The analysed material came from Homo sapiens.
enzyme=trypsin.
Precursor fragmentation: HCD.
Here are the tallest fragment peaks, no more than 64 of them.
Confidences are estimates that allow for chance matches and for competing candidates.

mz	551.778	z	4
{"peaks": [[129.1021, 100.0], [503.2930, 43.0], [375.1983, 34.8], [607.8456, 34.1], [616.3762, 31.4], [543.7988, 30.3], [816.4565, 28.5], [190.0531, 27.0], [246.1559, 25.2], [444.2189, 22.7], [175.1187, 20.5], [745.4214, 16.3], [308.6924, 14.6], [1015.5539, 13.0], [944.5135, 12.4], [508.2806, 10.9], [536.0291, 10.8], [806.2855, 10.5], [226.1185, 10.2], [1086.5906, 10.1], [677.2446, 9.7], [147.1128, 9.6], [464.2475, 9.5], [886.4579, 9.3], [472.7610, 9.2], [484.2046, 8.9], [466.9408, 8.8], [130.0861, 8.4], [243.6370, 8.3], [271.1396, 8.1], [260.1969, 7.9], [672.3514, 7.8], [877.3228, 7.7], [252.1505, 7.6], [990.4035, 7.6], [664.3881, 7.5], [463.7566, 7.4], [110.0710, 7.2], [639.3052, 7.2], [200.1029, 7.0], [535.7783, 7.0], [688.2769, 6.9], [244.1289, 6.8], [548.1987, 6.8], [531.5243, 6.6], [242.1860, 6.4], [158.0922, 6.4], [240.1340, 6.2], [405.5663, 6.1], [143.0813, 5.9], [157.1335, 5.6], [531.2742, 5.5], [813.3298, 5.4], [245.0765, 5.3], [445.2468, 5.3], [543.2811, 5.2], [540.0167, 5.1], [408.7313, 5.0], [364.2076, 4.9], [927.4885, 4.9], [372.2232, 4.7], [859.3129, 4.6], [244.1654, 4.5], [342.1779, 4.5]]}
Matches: {"[Acetyl]-M[Oxidation]DKDEEALKAAQAELKEAR": "99%"}
Molecular formula: C91H154N26O35S
Intensity explained: 72%
Bond coverage: 17 of 18
Protein: Keratin-like protein KRT222 (KRT222, Q8N1A0)
Protein positions: 41-59
Neutral mass: 2203.083 Da
Residues the ladder does not order: D2-K3
Annotation:
mz,ion
503.2930,y4+
375.1983,y3+
607.8456,y11++
616.3762,y5+
543.7988,y10++
816.4565,y7+
190.0531,b1+
246.1559,y2+
175.1187,y1+
745.4214,y6+
308.6924,y5++
1015.5539,y9+
944.5135,y8+
508.2806,y9++
536.0291,p-CH4SO++++ isotope
806.2855,b6+
1086.5906,y10+
677.2446,b5+
464.2475,y8-NH3++
886.4579,y16++
472.7610,y8++
484.2046,b4-CH4SO+
466.9408,y13+++
243.6370,y4-NH3++
271.1396,int(AAQ)
672.3514,y18+++
877.3228,b7+
252.1505,y4++
990.4035,b8+
664.3881,y12++
463.7566,y8-H2O++
200.1029,int(AQ)
535.7783,p-CH4SO++++
244.1289,int(DK)
548.1987,b4+
242.1860,int(LK)
158.0922,y1-NH3+
405.5663,y11+++
143.0813,int(AA)
813.3298,b7-CH4SO+
245.0765,int(DE)
408.7313,y7++
364.2076,y6-H2O++
927.4885,y8-NH3+
859.3129,b7-H2O+
342.1779,int(AAQA)